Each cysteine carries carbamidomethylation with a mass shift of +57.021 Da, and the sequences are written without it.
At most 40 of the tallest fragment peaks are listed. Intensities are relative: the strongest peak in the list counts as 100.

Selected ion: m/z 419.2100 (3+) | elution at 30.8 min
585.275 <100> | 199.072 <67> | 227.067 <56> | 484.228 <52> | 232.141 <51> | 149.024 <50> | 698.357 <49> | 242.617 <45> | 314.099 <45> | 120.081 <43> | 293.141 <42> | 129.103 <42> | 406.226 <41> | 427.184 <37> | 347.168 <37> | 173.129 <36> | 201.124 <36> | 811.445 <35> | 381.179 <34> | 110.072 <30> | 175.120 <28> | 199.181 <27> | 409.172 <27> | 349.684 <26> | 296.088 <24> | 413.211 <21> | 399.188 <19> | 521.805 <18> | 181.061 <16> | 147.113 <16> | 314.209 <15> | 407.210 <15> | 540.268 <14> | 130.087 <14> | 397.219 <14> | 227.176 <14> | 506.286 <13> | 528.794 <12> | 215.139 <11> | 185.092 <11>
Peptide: (ac)-SDSILLTHDGR
Confidence in the match: 90%
Mods: acetylation on the N-terminus; Calculated monoisotopic mass: 1254.6204 Da; Matched intensity: 68%; Protein: Serine/threonine-protein kinase PAK 4 (PAK4, O96013); Position in protein: 443-453; Species: Homo sapiens; Order taken from the database: S1-D2, S3-I4
Fragment annotation: 175.120 [y1], 232.141 [y2], 347.168 [y3], 484.228 [y4], 242.617 [y4²⁺], 585.275 [y5], 293.141 [y5²⁺], 698.357 [y6], 349.684 [y6²⁺], 811.445 [y7], 406.226 [y7²⁺], 506.286 [y9²⁺], 397.219 [y7-H2O²⁺], 227.067 [b2-H2O], 314.099 [b3-H2O], 427.184 [b4-H2O], 540.268 [b5-H2O], 413.211 [precursor-H2O³⁺], 173.129 [int(SI-CO)], 199.181 [int(IL-CO)], 201.124 [int(SI)], 215.139 [int(LT)], 227.176 [int(IL)], 314.209 [int(SIL)], 110.072 [immonium H]

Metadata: Sample organism: Homo sapiens. The digestion used trypsin. Spectra were acquired by HCD fragmentation.